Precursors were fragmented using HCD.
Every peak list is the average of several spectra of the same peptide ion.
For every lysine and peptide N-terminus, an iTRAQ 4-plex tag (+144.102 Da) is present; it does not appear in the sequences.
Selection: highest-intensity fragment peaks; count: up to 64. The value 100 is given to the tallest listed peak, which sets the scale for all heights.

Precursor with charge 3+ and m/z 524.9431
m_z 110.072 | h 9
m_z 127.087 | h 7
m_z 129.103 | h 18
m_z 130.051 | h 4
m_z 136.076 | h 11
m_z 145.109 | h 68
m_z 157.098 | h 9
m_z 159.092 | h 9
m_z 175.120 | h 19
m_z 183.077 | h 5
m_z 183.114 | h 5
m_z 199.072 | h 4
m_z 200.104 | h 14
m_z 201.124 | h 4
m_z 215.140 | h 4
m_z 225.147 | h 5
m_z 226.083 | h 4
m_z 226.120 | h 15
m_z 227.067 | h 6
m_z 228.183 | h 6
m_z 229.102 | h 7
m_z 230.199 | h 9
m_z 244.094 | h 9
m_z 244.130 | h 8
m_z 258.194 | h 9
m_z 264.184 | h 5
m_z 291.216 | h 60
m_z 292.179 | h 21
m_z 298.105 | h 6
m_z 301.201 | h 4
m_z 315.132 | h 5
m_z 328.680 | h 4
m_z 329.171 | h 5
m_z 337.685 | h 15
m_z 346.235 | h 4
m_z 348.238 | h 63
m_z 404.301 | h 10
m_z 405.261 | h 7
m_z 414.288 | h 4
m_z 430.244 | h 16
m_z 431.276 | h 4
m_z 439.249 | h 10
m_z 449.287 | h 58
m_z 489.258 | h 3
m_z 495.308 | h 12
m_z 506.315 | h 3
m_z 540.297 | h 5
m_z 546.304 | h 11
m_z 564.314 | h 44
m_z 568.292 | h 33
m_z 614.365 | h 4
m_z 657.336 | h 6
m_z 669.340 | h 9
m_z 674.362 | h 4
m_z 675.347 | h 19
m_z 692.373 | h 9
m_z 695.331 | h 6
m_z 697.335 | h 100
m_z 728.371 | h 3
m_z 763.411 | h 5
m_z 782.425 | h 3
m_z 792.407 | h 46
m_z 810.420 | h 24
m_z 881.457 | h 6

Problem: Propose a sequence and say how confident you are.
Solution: {"FFEEIAQDTGK": "near certain"}

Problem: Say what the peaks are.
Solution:
m/z 697.34: b4
m/z 145.11: cleaved tag
m/z 348.24: y2
m/z 291.22: y1
m/z 449.29: y3
m/z 792.41: b5-H2O
m/z 564.31: y4
m/z 568.29: b3
m/z 810.42: b5
m/z 292.18: b1
m/z 675.35: y5-NH3
m/z 337.69: y5-H2O²⁺
m/z 200.10: int(AQ)
m/z 546.30: y4-H2O
m/z 439.25: b2
m/z 692.37: y5
m/z 244.09: int(QD)
m/z 669.34: a4
m/z 881.46: b6
m/z 225.15: y3²⁺
m/z 763.41: y6
m/z 315.13: int(AQD)
m/z 540.30: a3
m/z 264.18: a1
m/z 674.36: y5-H2O
m/z 431.28: y3-H2O
m/z 782.43: a5

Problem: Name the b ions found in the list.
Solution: b1, b2, b3, b4, b5 and b6.